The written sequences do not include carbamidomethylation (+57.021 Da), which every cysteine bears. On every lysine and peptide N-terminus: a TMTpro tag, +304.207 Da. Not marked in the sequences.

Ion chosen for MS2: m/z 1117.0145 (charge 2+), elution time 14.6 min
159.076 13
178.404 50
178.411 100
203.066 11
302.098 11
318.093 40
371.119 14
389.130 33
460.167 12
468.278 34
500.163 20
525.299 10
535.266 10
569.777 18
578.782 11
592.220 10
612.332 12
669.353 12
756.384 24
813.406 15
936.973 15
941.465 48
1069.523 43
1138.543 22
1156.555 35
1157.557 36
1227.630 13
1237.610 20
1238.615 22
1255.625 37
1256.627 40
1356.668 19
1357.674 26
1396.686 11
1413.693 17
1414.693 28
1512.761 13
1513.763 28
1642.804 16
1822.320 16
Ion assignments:
592.22 → y6
468.28 → b1
525.30 → b2
612.33 → b3
669.35 → b4
756.38 → b5
813.41 → b6
941.47 → b7
1069.52 → b8
1156.56 → b9
1255.63 → b10
1356.67 → b11
1413.69 → b12
1512.76 → b13
302.10 → y3-NH3
1138.54 → b9-H2O
1237.61 → b10-H2O
1227.63 → a10
159.08 → int TG
203.07 → int SD
318.09 → int SDD
389.13 → int ASDD
1157.56 → b9+i
1238.62 → b10-H2O+i
1256.63 → b10+i
1357.67 → b11+i
1414.69 → b12+i
Call: YGSGSGQQSVTGVEASDDAN
Probability: 0.99
Mods: only the fixed ones; Calculated mass: 2232.0103 Da; Bonds covered: 14 of 19; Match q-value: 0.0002; From protein: Stromal cell-derived factor 2-like protein 1 (SDF2L1, Q9HCN8); Location: 60-79; Measured neutral mass: 2232.014 Da; Specificity: one end was not made by the enzyme; Order not shown by the fragments: A15-N20

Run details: Source organism: Homo sapiens. The sample: strain: HCT116; material: cell lysate; extract: soluble fraction after 48-58 °C heat gradient; multiplexed treatments: water control, O-acetyl-ADP-ribose, ADP-ribose, nicotinamide, NAD, AMP (1 mM each). enzyme=trypsin. Acquisition details: instrument Orbitrap Fusion Lumos, fragmentation HCD.